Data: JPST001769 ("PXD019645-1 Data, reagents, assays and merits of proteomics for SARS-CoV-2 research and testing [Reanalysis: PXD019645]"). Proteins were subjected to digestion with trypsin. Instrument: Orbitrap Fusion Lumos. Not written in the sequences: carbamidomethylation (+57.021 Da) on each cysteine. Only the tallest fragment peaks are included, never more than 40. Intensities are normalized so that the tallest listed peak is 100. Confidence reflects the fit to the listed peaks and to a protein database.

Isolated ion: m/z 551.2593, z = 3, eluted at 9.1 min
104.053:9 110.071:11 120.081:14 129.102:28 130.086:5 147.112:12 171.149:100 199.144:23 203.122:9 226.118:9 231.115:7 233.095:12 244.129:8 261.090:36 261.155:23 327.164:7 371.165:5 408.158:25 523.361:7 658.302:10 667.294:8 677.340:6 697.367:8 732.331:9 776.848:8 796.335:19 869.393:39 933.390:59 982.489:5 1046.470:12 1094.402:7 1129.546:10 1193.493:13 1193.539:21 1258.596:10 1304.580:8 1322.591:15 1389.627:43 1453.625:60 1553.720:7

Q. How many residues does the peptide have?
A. 13 residues in total.

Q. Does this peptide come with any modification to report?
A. Yes (oxidation on M10).

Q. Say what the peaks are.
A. {"y1+": 147.112, "y2+": 261.155, "y5+": 667.294, "y6+": 796.335, "y7+": 933.390, "y8+": 1046.470, "y9+": 1193.539, "y10+": 1322.591, "y11+": 1453.625, "y12++": 776.848, "b2+": 199.144, "y1-H2O+": 129.102, "y1-NH3+": 130.086, "y2-NH3+": 244.129, "y6-CH4SO+": 732.331, "y7-CH4SO+": 869.393, "y9-CH4SO+": 1129.546, "y10-H2O+": 1304.580, "y11-CH4SO+": 1389.627, "a2+": 171.149, "internal VM-CO": 203.122, "internal VM": 231.115, "internal ME-CO": 233.095, "internal ME": 261.090, "internal MEF": 408.158, "imm(M)": 104.053, "imm(H)": 110.071, "imm(F)": 120.081}

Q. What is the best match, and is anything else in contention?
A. VVMEFLHECM[+15.9949]VNK
Confidence: confident

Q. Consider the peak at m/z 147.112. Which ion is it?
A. The ion observed at m/z 147.112 is y1+. It represents the last residue (K), charge 1+.

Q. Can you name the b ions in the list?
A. b2.

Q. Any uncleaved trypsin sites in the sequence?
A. None.

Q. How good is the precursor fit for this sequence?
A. Since the calculated m/z is 551.2595, the error works out to -0.4 ppm.